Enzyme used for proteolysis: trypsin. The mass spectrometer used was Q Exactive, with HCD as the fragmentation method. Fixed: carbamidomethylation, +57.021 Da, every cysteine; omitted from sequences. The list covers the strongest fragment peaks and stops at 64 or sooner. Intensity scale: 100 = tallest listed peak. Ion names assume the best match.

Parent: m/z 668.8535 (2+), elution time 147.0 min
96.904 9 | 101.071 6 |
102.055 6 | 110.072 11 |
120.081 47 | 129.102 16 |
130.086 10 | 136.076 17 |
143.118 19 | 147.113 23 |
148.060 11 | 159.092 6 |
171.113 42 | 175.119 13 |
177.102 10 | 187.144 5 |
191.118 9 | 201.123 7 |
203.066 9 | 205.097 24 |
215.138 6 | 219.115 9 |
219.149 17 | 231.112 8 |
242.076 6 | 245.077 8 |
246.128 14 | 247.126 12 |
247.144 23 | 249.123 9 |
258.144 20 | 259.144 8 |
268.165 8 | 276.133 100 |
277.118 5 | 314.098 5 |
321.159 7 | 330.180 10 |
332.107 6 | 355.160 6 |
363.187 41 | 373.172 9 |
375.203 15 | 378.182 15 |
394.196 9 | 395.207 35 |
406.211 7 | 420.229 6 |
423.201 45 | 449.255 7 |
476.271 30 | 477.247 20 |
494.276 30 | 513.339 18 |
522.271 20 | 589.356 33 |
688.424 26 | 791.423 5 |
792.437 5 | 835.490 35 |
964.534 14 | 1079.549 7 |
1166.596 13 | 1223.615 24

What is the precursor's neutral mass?
With 1.00728 as the proton mass, (m/z − 1.00728) × 2 = 1335.692 Da.

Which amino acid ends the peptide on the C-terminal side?
Lysine, i.e. K.

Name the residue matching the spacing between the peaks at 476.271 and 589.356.
Taking the difference yields 113.085, in agreement with leucine or isoleucine (L/I), residue mass 113.084.

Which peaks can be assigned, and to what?
147.113 -> y1 +K; 363.187 -> y3 +SE; 476.271 -> y4 +L; 589.356 -> y5 +L; 688.424 -> y6 +V; 835.490 -> y7 +F; 964.534 -> y8 +E; 1166.596 -> y10 +SD; 1223.615 -> y11 +G; 171.113 -> b2 +LG; 258.144 -> b3 +S; 373.172 -> b4 +D; 129.102 -> y1-H2O; 130.086 -> y1-NH3; 355.160 -> b4-H2O; 143.118 -> a2; 314.098 -> int(SDE-H2O); 332.107 -> int(SDE); 102.055 -> Imm-E; 120.081 -> Imm-F

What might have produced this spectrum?
LGSDEFVLLSEK (prob. 0.99)

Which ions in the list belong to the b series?
b2, b3 and b4.

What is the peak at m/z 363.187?
The ion observed at m/z 363.187 is y3. It represents the last 3 residues (SEK), charge 1+.